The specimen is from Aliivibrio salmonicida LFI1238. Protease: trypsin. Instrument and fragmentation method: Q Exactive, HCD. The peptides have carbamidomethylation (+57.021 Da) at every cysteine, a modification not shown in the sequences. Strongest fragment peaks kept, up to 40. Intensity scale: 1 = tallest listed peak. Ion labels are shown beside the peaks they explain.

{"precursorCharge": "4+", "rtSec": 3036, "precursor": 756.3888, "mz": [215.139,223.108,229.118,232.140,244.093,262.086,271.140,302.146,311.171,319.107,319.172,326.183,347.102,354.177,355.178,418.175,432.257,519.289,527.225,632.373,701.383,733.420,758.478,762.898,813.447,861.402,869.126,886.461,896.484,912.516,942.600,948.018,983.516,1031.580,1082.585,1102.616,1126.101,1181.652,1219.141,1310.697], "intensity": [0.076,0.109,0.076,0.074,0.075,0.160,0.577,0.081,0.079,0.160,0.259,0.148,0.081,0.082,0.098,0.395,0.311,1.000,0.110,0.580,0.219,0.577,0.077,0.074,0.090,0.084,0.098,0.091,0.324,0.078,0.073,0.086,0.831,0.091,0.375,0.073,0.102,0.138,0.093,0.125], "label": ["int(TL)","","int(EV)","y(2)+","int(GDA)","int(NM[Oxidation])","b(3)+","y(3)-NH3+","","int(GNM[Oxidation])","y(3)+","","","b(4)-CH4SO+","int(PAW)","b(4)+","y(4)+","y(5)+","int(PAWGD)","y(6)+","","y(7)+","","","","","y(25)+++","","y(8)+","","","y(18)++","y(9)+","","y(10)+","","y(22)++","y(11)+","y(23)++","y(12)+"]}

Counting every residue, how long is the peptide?
Residues: 29.

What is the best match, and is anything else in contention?
VGNM[Oxidation]PAWGDALGKDGVKEVVSYTLSLSGR (confident, 99%)

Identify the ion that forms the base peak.
m/z 519.289 is y(5)+: the last 5 residues (SLSGR), charge 1+.

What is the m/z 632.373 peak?
At m/z 632.373: y(6)+, corresponding to the last 6 residues (LSLSGR), charge 1+.